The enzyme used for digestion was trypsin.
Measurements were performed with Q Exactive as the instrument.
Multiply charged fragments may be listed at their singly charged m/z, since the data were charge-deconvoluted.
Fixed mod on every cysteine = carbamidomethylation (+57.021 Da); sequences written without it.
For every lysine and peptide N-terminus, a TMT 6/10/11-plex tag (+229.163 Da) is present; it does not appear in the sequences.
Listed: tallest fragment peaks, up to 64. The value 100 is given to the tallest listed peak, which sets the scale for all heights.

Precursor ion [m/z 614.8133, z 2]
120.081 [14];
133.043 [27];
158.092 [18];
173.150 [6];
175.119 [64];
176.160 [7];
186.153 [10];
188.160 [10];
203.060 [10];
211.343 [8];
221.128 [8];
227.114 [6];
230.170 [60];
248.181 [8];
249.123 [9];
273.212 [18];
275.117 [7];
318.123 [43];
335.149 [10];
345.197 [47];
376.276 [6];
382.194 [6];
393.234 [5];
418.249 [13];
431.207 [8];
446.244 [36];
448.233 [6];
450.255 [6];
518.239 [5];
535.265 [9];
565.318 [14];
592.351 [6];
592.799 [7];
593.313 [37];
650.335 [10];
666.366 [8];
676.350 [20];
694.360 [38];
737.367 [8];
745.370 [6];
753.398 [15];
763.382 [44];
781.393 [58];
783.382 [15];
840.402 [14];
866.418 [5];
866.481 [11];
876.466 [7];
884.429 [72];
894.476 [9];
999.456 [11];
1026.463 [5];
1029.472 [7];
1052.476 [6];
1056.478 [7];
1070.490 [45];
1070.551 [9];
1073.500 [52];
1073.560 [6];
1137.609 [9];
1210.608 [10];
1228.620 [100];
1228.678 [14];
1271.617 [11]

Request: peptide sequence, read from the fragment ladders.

The precursor at m/z 614.8133 with charge 2+ has a neutral mass of 1227.612 Da.

Take water plus a proton (19.018) as the start and read the y series from the C-terminus:
y1 175.119: +156.101 = R
y2 335.149: +160.030 = C(+57.02)
y3 448.233: +113.084 = L/I
y4 535.265: +87.032 = S
y6 783.382: +248.117 = perhaps F + T (order unknown)
y7 884.429: +101.047 = T
Spacing between the final y ion and MH+: 344.19 = D with the terminal +229.16

b-ion series, N-terminus onward, starting at 1.007 (a proton):
b1 345.197: +344.190 = D with the terminal +229.16
b2 446.244: +101.047 = T
b3 593.313: +147.069 = F
b4 694.360: +101.047 = T
b5 781.393: +87.033 = S
b6 894.476: +113.083 = L/I
MH+ - H2O - last b ion: 316.13 = perhaps C(+57.02) + R (order unknown)

Match: DTFTSLCR, calculated mass 1227.612 Da. Note that the steps do not separate L from I.

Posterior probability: 99%
Assignments: 175.119 = y1, 335.149 = y2, 448.233 = y3, 535.265 = y4, 783.382 = y6, 884.429 = y7, 345.197 = b1, 446.244 = b2, 593.313 = b3, 694.360 = b4, 781.393 = b5, 894.476 = b6, 158.092 = y1-NH3, 318.123 = y2-NH3, 431.207 = y3-NH3, 518.239 = y4-NH3, 866.418 = y7-H2O, 676.350 = b4-H2O, 763.382 = b5-H2O, 876.466 = b6-H2O, 418.249 = a2, 565.318 = a3, 666.366 = a4, 753.398 = a5, 866.481 = a6, 1228.620 = parent, 221.128 = internal-TF-CO, 249.123 = internal-TF, 120.081 = imm(F), 133.043 = imm(C(cam)), 230.170 = intact tag